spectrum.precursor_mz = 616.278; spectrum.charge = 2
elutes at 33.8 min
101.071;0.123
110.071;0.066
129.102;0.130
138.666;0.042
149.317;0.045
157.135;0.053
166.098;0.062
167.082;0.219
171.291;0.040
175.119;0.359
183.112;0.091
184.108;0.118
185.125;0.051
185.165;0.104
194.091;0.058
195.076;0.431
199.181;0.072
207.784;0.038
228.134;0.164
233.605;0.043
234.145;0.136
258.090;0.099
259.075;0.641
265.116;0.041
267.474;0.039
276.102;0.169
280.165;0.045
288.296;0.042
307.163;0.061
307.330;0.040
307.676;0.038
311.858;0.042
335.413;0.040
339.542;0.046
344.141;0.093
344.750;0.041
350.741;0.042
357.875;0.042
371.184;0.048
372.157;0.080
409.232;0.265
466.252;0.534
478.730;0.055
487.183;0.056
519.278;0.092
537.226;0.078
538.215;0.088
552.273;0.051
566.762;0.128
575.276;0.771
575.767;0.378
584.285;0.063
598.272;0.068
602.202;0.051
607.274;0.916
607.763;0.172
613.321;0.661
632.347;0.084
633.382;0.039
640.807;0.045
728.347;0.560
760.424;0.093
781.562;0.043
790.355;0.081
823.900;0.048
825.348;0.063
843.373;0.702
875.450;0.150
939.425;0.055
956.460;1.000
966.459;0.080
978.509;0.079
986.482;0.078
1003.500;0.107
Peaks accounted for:
y1	175.119
y3	409.232
y4	466.252
y5	613.321
y5^2	307.163
y6	728.347
y7	843.373
y8	956.460
y8^2	478.730
b2	276.102
y8-NH3	939.425
b2-H2O	258.090
b2-NH3	259.075
b3-NH3	372.157
b4-NH3	487.183
a1	101.071
parent-H2O^2	607.274
parent-NH3^2	607.763
imm(H)	110.071
Rank 1: QM(+15.99)LDDFGPHR
Probability: 99%
Other contenders: -
Molecular formula: C52H78N16O17S; Theoretical neutral mass: 1230.5452 Da; Intensity explained: 55%; Cleavages seen: 7 of 9; Protein match: Uroporphyrinogen decarboxylase (UROD, P06132); Location: 323-332; Observed mass: 1230.541 Da; Order not fixed by the main ion series: Q1-M2, P8-H9

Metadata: Taxon: Homo sapiens. For digestion, trypsin was used. Ions fragmented via HCD.